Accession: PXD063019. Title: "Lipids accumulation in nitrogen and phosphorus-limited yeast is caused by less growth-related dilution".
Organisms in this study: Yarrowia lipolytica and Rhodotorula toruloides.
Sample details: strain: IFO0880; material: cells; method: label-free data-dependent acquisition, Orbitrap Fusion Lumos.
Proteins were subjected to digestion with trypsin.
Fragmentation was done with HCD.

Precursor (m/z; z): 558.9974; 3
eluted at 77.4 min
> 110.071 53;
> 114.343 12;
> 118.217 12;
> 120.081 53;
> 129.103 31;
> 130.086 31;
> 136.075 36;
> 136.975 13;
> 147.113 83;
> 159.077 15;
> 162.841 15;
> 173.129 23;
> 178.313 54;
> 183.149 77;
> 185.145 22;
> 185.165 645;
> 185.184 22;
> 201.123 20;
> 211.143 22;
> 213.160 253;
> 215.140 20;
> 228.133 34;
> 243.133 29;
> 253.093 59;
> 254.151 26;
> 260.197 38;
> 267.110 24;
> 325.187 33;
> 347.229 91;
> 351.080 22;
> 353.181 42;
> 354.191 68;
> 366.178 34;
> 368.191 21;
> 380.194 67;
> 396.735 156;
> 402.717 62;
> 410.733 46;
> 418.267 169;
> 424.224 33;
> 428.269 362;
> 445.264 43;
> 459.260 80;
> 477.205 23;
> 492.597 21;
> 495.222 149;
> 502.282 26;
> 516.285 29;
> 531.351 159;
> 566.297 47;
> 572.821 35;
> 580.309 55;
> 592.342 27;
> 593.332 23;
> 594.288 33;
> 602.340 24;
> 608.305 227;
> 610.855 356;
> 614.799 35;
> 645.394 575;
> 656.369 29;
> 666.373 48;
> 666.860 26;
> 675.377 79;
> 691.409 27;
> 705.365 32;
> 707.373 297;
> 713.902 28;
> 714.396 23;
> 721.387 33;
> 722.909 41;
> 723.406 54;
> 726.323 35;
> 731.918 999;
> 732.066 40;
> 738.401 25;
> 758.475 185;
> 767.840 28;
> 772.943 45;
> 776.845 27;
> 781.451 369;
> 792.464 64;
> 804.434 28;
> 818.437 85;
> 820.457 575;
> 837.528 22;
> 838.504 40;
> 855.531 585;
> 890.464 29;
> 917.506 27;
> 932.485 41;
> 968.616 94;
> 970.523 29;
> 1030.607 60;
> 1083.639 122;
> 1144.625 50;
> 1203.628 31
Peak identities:
- 147.11: y(1) +K
- 260.20: y(2) +I
- 347.23: y(3) +S
- 418.27: y(4) +A
- 531.35: y(5) +L
- 645.39: y(6) +N
- 758.48: y(7) +L
- 855.53: y(8) +P
- 428.27: y(8) 2+
- 968.62: y(9) +L
- 1083.64: y(10) +D
- 610.86: y(11) 2+ +H
- 675.38: y(12) 2+ +E
- 731.92: y(13) 2+ +L
- 781.45: y(14) 2+ +V
- 213.16: b(2) +LV
- 592.34: b(5) +LEH
- 707.37: b(6) +D
- 354.19: b(6) 2+
- 820.46: b(7) +L
- 410.73: b(7) 2+
- 917.51: b(8) +P
- 459.26: b(8) 2+
- 572.82: b(10) 2+ +LN
- 129.10: y(1)-H2O
- 130.09: y(1)-NH3
- 201.12: y(4)-NH3 2+
- 837.53: y(8)-H2O
- 838.50: y(8)-NH3
- 602.34: y(11)-NH3 2+
- 666.37: y(12)-H2O 2+
- 666.86: y(12)-NH3 2+
- 722.91: y(13)-H2O 2+
- 723.41: y(13)-NH3 2+
- 772.94: y(14)-NH3 2+
- 656.37: b(12)-NH3 2+
- 185.17: a(2)
- 792.46: a(7)
- 159.08: internal-AS
- 183.15: internal-LP-CO
- 211.14: internal-LP
- 215.14: internal-LE-CO
- 228.13: internal-LN
- 243.13: internal-LE
- 253.09: internal-HD
- 267.11: internal-EH
- 325.19: internal-PLN
- 366.18: internal-HDL
- 380.19: internal-LEH
- 495.22: internal-LEHD
- 110.07: immonium H
Suggested sequence: LVLEHDLPLNLASIK (almost certain)
Mods: none
Chemical formula: C77H131N19O22
Calculated monoisotopic mass: 1673.9716 Da
Error: -0.7 ppm
Matched intensity: 80%
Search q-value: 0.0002
Precursor neutral mass: 1673.970 Da
Stretches of unproven order: none